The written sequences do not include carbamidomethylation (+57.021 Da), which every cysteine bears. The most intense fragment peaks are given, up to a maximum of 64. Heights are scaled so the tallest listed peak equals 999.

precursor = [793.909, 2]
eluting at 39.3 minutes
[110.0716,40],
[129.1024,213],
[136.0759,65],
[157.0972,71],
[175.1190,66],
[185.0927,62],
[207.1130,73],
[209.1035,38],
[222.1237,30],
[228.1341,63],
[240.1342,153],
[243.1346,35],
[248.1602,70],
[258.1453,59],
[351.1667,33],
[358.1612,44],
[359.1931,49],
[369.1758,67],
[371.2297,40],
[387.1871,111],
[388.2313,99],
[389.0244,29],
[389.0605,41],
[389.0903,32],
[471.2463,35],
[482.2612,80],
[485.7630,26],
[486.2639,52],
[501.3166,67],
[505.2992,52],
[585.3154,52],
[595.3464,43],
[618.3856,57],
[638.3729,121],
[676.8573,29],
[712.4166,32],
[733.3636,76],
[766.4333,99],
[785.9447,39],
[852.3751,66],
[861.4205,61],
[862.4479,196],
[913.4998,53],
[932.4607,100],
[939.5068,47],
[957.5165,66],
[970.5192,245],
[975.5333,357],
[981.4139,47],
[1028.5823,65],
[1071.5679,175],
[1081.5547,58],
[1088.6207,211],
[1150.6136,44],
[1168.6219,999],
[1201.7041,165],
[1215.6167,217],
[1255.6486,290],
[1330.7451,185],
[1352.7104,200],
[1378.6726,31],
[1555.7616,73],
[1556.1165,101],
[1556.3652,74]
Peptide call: YAPSPTGFQHIGGVR
Conf.: 99%
Modified residues: none
Molecular formula: C72H107N21O20
Theoretical neutral mass: 1585.8001 Da
Precursor neutral mass: 1585.803 Da
Residues the ladder does not order: Y1-A2, G12-V14
Peak labels:
110.0716 → immonium H
129.1024 → internal GV-CO
136.0759 → immonium Y
157.0972 → internal GV
175.1190 → y1
185.0927 → internal PS
207.1130 → a2
228.1341 → internal IGG
388.2313 → y4
485.7630 → y9(2+)
501.3166 → y5
638.3729 → y6
676.8573 → y13(2+)
766.4333 → y7
913.4998 → y8
970.5192 → y9
1071.5679 → y10
1150.6136 → y11-H2O
1168.6219 → y11
1255.6486 → y12
1352.7104 → y13
Apparently also in the isolation window: EKELLIEDLKETK [z=2] - y2 248.1602, b2 258.1453, b3 387.1871, y4 505.2992, y5 618.3856, y7 862.4479, y8 975.5333, y9 1088.6207, y10 1201.7041, y11 1330.7451

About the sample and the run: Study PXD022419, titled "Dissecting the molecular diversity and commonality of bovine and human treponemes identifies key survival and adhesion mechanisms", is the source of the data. Sample details: organism: Treponema phagedenis; material: cell pellet. Proteins were subjected to digestion with trypsin. Instrument for these spectra: Q Exactive.